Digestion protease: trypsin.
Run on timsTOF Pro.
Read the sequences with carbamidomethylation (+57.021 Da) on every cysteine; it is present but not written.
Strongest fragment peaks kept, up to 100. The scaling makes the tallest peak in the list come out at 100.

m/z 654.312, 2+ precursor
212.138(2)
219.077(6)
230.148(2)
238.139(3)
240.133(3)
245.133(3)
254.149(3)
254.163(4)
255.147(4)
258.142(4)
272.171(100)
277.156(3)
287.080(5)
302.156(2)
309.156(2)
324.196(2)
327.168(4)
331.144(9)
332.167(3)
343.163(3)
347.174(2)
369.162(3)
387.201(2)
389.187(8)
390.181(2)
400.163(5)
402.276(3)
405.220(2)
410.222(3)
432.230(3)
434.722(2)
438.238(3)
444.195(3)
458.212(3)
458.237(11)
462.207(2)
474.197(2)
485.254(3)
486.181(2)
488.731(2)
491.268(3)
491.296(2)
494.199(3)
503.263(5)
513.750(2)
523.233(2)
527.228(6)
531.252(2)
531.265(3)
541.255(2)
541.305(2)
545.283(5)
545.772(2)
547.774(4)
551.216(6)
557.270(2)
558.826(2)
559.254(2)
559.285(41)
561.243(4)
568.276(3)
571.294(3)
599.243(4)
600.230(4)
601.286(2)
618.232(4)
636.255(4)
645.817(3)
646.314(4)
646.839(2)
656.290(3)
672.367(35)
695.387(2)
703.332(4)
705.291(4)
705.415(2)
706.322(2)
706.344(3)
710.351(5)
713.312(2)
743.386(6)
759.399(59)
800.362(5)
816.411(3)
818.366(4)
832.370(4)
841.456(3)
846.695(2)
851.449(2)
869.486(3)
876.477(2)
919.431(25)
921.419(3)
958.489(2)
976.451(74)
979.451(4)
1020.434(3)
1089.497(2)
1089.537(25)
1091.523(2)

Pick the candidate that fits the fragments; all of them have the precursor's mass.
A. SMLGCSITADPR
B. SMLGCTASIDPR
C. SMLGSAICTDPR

Answer: A
Ion types: b and y; matched: 15 for A, 11 for B and 10 for C.

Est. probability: 99%
Identified fragments: 272.171 [y2]; 387.201 [y3]; 458.237 [y4]; 559.285 [y5]; 672.367 [y6]; 759.399 [y7]; 919.431 [y8]; 976.451 [y9]; 488.731 [y9(2+)]; 1089.537 [y10]; 219.077 [b2]; 332.167 [b3]; 389.187 [b4]; 636.255 [b6]; 921.419 [b9]; 254.163 [y2-H2O]; 255.147 [y2-NH3]; 618.232 [b6-H2O]; 832.370 [b8-H2O]; 245.133 [internal ML]; 302.156 [internal MLG]; 331.144 [internal LGC]